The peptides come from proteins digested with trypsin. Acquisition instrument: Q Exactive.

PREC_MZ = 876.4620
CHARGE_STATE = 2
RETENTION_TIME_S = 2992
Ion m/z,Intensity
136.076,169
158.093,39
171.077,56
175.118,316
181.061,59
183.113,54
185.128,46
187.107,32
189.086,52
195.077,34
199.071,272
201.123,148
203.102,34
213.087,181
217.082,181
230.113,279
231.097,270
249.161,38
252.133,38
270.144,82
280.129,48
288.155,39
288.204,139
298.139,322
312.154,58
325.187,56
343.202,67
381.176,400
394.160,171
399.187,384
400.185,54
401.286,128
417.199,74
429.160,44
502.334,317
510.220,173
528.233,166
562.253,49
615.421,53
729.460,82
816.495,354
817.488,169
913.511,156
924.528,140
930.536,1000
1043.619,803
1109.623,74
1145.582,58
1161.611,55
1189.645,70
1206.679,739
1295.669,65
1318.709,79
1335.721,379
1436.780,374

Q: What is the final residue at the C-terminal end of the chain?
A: That is arginine (R).

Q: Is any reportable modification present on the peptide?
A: No modification to report.

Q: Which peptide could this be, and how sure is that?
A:
1. DSITEYLNSNITLLR | firm, 99%

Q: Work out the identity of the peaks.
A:
Imm-Y: 136.076
y1-17: 158.093
y1: 175.118
internal SI-18: 183.113
internal SI: 201.123
internal TE-28: 203.102
internal TE-18: 213.087
internal TE: 231.097
a3: 288.155
y2: 288.204
b3-18: 298.139
internal TEY: 394.160
b4-18: 399.187
y3: 401.286
b4: 417.199
y4: 502.334
b5-18: 528.233
y5: 615.421
y6: 729.460
y7: 816.495
y8-17: 913.511
y8: 930.536
y9: 1043.619
y10-17: 1189.645
y10: 1206.679
y11-17: 1318.709
y11: 1335.721
y12: 1436.780